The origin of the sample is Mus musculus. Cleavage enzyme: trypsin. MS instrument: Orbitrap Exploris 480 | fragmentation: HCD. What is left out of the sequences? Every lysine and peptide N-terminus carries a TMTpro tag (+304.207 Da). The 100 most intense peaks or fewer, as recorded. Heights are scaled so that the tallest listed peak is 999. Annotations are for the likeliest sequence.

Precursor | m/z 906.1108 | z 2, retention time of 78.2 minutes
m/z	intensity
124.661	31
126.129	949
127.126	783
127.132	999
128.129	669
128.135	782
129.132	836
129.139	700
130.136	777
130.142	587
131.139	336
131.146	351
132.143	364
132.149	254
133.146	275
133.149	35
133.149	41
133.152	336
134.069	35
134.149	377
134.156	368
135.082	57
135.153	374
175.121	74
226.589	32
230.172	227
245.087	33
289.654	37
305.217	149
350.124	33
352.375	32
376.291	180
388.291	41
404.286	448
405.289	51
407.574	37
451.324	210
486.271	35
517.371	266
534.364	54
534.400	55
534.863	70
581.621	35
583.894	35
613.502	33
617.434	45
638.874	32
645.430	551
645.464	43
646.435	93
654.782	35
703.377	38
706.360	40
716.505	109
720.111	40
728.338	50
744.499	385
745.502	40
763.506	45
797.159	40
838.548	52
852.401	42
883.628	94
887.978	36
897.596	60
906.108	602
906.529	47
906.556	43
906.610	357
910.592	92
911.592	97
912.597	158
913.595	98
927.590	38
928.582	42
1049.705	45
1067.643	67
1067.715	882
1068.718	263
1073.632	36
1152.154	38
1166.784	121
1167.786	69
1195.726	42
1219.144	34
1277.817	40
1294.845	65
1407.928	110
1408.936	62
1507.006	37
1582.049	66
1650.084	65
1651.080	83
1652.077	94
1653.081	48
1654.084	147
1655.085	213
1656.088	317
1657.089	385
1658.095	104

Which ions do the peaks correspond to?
[(126.129, "reporter ion"), (127.126, "reporter ion"), (127.132, "reporter ion"), (128.129, "reporter ion"), (128.135, "reporter ion"), (129.132, "reporter ion"), (129.139, "reporter ion"), (130.136, "reporter ion"), (130.142, "reporter ion"), (131.139, "reporter ion"), (131.146, "reporter ion"), (132.143, "reporter ion"), (132.149, "reporter ion"), (133.146, "reporter ion"), (133.149, "reporter ion"), (133.149, "reporter ion"), (133.152, "reporter ion"), (134.149, "reporter ion"), (134.156, "reporter ion"), (135.153, "reporter ion"), (305.217, "cleaved tag"), (376.291, "a1"), (404.286, "b1"), (405.289, "b1 13C"), (451.324, "y1"), (517.371, "b2"), (534.364, "y4(2+)"), (534.863, "y4(2+) 13C"), (583.894, "y5(2+)"), (617.434, "a3"), (645.430, "b3"), (646.435, "b3 13C"), (716.505, "a4"), (744.499, "b4"), (745.502, "b4 13C"), (883.628, "y2"), (897.596, "precursor-NH3(2+)"), (906.108, "precursor(2+)"), (906.610, "precursor(2+) 13C"), (928.582, "b6"), (1049.705, "y4-H2O"), (1067.715, "y4"), (1068.718, "y4 13C"), (1166.784, "y5"), (1167.786, "y5 13C"), (1277.817, "y6-NH3"), (1294.845, "y6"), (1407.928, "y7"), (1408.936, "y7 13C")]

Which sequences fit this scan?
VIQVPSKK
Estimated confidence: very high, 99%